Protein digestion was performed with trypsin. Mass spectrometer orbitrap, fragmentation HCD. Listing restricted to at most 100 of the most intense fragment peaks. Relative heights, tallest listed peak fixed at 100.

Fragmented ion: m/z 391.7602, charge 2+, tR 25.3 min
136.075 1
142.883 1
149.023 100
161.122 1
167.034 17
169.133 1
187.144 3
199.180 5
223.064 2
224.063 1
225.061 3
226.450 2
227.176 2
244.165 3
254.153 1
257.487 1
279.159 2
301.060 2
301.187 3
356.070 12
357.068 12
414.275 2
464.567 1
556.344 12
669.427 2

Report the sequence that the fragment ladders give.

Since the precursor at m/z 391.7602 has charge 2+, its neutral mass is 781.506 Da.

We read the y series from the C-terminus, starting from water plus a proton (19.018):
y2 244.165: +225.147 = a gap, perhaps K + P
y3 301.187: +57.022 = G
y4 414.275: +113.088 = L/I
y6 556.344: +142.069 = a gap consistent with A + A
y7 669.427: +113.083 = L/I
How far from the last y ion to MH+? 113.09 = L/I

That gives LL[142.069 Da]LG[225.147 Da]; these steps do not settle the rest. Each L may be isoleucine.

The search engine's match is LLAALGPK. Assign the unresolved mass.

142.069 Da is AA, whose residues add up to 142.074.
225.147 Da is PK, whose residues add up to 225.148.
Total: 781.506 Da calculated, 781.506 Da from the precursor.

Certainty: 98%
Peak assignments: 556.344 -> y6, 199.180 -> a2, 301.187 -> y3, 244.165 -> y2, 669.427 -> y7, 414.275 -> y4, 227.176 -> b2